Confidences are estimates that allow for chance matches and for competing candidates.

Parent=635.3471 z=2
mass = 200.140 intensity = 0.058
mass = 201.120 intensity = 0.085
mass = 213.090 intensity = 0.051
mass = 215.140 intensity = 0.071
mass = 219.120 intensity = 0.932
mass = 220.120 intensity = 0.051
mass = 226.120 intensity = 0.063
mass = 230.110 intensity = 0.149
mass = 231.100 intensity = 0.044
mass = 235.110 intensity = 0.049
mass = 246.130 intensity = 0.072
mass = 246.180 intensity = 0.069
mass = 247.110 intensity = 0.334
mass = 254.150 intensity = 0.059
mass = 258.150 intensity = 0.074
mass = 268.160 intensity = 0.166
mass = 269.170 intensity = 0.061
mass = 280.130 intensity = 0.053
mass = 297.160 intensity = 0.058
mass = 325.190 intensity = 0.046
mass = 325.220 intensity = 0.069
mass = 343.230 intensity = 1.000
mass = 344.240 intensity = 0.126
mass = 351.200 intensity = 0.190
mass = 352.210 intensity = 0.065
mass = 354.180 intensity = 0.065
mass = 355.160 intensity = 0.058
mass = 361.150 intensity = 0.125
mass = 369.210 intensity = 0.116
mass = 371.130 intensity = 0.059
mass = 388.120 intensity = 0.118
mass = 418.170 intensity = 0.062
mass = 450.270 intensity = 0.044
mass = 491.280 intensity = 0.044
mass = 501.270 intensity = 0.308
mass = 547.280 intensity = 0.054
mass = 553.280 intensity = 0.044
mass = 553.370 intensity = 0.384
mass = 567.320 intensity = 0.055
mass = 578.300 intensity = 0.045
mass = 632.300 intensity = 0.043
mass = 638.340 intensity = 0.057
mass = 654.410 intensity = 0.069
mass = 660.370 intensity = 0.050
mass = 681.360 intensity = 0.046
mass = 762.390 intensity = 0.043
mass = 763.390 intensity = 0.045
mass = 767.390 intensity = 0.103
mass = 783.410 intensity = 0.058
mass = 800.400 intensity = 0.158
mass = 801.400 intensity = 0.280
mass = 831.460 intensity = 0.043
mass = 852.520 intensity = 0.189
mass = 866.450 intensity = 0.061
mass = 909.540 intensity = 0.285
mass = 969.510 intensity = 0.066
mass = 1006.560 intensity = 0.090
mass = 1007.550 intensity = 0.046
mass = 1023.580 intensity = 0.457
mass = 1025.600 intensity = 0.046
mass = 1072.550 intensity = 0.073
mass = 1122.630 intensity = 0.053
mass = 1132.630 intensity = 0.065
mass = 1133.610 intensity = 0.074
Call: M[Oxidation]VNGPTTPIPVK
Conf.: 99%
Other candidates: none close
Formula: C56H96N14O17S
Theoretical neutral mass: 1268.6799 Da
Explained intensity: 51%
Bonds covered: 8 of 11
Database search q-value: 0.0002
Source protein: Pyruvate carboxylase, mitochondrial (Pc, P52873)
Residues: 508-519
Protein's organism: Rattus norvegicus
Cleavage: one end was not made by the enzyme
Residues the ladder does not order: P5-T6, P8-I9, V11-K12
Peak labels:
mz,ion
219.120,a2
246.180,y2
247.110,b2
325.220,y3-H2O
343.230,y3
361.150,b3
418.170,b4
553.370,y5
654.410,y6
852.520,y8
909.540,y9
1006.560,y10-NH3
1023.580,y10
1122.630,y11

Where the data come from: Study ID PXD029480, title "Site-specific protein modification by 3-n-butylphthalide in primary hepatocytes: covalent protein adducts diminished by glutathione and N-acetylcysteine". Sampled organism(s): Rattus norvegicus. Digestion was done with trypsin. Mass spectrometer used: Q Exactive HF-X.